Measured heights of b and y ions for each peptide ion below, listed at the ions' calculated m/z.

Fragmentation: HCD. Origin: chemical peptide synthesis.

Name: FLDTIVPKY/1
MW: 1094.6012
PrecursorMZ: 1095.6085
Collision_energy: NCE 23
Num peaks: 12
310.176 2 y2
376.187 4 b3
407.229 100 y3
477.234 8 b4
506.297 26 y4
590.318 32 b5
619.381 3 y5
689.387 73 b6
720.429 13 y6
786.440 3 b7
835.456 3 y7
914.535 4 b8

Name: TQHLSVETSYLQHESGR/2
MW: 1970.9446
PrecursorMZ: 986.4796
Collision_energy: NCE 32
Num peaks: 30
175.119 5 y1
230.114 6 b2
232.140 5 y2
319.172 13 y3
367.172 99 b3
448.215 12 y4
480.257 32 b4
567.289 16 b5
585.274 20 y5
666.357 10 b6
713.333 16 y6
746.855 4 y13^2
795.400 10 b7
803.397 7 y14^2
826.417 14 y7
827.397 3 b14^2
871.926 63 y15^2
896.447 4 b8
989.480 15 y8
1076.512 22 y9
1146.543 3 b10
1177.560 34 y10
1259.627 5 b11
1306.602 57 y11
1387.685 5 b12
1405.671 33 y12
1492.703 100 y13
1605.787 40 y14
1653.787 2 b14
1742.846 9 y15

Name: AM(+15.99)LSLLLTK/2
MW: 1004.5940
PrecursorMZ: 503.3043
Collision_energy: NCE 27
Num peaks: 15
147.113 7 y1
219.080 50 b2
248.160 37 y2
332.164 9 b3
361.245 12 y3
419.196 3 b4
467.786 17 y8^2
474.329 8 y4
532.280 2 b5
587.413 9 y5
645.364 5 b6
674.445 35 y6
758.448 5 b7
787.529 100 y7
934.564 2 y8

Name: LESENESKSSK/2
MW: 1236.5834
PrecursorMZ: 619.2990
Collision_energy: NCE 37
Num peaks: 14
147.113 41 y1
234.145 13 y2
243.134 80 b2
321.177 39 y3
330.166 13 b3
390.198 13 y7^2
449.272 16 y4
498.236 34 y9^2
536.304 32 y5
665.346 16 y6
779.389 45 y7
908.432 16 y8
995.464 100 y9
1124.507 12 y10

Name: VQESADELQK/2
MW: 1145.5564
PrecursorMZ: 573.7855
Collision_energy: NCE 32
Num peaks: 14
147.113 9 y1
228.134 69 b2
275.171 15 y2
357.177 10 b3
388.255 15 y3
395.701 3 y7^2
515.246 46 b5
517.298 16 y4
524.251 4 y9^2
632.325 17 y5
703.362 15 y6
790.394 46 y7
919.437 100 y8
1047.495 4 y9

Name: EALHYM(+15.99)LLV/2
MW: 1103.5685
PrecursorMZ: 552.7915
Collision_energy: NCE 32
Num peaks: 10
118.086 26 y1
201.087 2 b2
231.170 20 y2
381.168 16 b6^2
437.710 5 b7^2
451.230 16 b4
614.293 22 b5
761.329 100 b6
874.413 98 b7
987.497 11 b8

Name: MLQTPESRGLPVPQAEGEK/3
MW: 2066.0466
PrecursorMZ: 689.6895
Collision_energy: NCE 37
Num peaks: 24
147.113 20 y1
245.132 18 b2
276.155 4 y2
333.177 34 y3
373.190 13 b3
379.688 10 y7^2
462.219 17 y4
474.238 4 b4
533.257 28 y5
571.291 3 b5
661.315 6 y6
684.367 11 y13^2
758.368 100 y7
797.415 44 y15^2
847.939 24 y16^2
857.436 4 y8
911.968 9 y17^2
954.489 21 y9
968.510 5 y18^2
1000.488 3 b9
1067.573 4 y10
1113.572 5 b10
1124.595 2 y11
1593.823 2 y15

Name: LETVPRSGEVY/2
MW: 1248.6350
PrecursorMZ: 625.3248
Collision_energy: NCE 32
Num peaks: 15
182.081 44 y1
243.134 54 b2
281.150 7 y2
344.182 25 b3
404.203 1 y7^2
443.250 1 b4
485.254 2 b9^2
534.788 1 b10^2
710.347 3 y6
807.400 100 y7
906.468 15 y8
969.500 27 b9
1007.516 68 y9
1068.568 10 b10
1136.558 9 y10

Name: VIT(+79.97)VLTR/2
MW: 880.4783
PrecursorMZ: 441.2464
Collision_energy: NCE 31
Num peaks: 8
175.119 39 y1
213.160 45 b2
276.167 26 y2
389.251 100 y3
391.712 5 y6^2
394.174 10 b3
488.319 69 y4
669.333 9 y5

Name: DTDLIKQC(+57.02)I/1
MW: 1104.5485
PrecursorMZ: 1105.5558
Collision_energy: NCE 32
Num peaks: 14
217.082 5 b2
292.133 7 y2
332.109 100 b3
420.191 8 y3
445.193 91 b4
548.286 54 y4
558.277 21 b5
661.370 8 y5
686.372 1 b6
774.454 3 y6
814.430 24 b7
889.481 1 y7
974.461 6 b8
990.529 2 y8

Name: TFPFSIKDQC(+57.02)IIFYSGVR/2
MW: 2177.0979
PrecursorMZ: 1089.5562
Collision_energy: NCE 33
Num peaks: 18
175.119 21 y1
249.123 20 b2
418.241 23 y4
581.304 21 y5
728.373 42 y6
743.380 29 y12^2
841.457 31 y7
843.438 15 y14^2
954.541 19 y8
965.498 99 y16^2
1114.571 27 y9
1242.630 66 y10
1357.657 100 y11
1485.752 87 y12
1598.836 22 y13
1685.868 31 y14
1832.936 13 y15
1929.989 16 y16

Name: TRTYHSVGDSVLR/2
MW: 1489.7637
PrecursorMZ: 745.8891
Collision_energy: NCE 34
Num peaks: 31
175.119 59 y1
258.156 11 b2
288.203 5 y2
359.204 5 b3
373.683 4 b6^2
387.271 3 y3
423.217 2 b7^2
451.728 2 b8^2
474.303 100 y4
485.259 12 y9^2
509.241 14 b9^2
522.267 4 b4
552.757 24 b10^2
566.791 3 y10^2
589.330 2 y5
602.291 9 b11^2
617.315 7 y11^2
646.352 12 y6
658.833 4 b12^2
659.326 11 b5
695.365 8 y12^2
745.420 31 y7
832.452 32 y8
845.426 4 b7
969.511 22 y9
1017.475 54 b9
1104.507 4 b10
1132.575 11 y10
1203.575 6 b11
1233.622 20 y11
1316.659 11 b12